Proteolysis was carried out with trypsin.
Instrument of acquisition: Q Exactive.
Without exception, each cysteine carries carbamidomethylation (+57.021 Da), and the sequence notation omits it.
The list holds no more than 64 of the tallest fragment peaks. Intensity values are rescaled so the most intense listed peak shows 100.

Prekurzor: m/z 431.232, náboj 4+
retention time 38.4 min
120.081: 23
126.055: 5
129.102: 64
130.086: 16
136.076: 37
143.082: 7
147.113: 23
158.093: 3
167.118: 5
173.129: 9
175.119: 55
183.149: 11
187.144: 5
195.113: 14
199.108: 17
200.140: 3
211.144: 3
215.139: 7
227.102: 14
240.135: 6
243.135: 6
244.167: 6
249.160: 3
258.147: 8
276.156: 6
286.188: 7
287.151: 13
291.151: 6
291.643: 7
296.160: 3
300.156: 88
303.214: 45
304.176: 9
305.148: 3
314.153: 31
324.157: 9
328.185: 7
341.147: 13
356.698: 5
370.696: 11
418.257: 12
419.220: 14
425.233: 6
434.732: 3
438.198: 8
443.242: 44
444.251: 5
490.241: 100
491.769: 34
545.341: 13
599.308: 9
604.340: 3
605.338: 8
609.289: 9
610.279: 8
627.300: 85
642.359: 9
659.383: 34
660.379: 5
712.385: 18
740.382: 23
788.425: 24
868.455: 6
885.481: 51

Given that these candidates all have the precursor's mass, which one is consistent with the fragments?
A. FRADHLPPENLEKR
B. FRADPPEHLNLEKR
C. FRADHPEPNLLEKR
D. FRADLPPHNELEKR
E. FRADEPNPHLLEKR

Best fit: A
b and y ions with a match: 16 for A, 6 for B, 7 for C, 6 for D and 5 for E.

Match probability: 99%
Assignments:
ion	m/z
y1	175.119
y2	303.214
y4	545.341
y5	659.383
y6	788.425
y7	885.481
y7++	443.242
y8++	491.769
y8+++	328.185
b2	304.176
b4	490.241
b5	627.300
b5++	314.153
b6	740.382
b6++	370.696
b7++	419.220
y1-NH3	158.093
y2-NH3	286.188
y5-NH3	642.359
y7-NH3	868.455
y7-NH3++	434.732
b2-NH3	287.151
b5-H2O	609.289
b5-NH3	610.279
b5-H2O++	305.148
a5	599.308
a6	712.385
PP-CO internal	167.118
LP-CO internal	183.149
PP internal	195.113
PE-CO internal	199.108
LP internal	211.144
LE-CO internal	215.139
PE internal	227.102
EK-H2O internal	240.135
LE internal	243.135
EK internal	258.147
PPE internal	324.157
PEN internal	341.147
PPEN internal	438.198
immonium F	120.081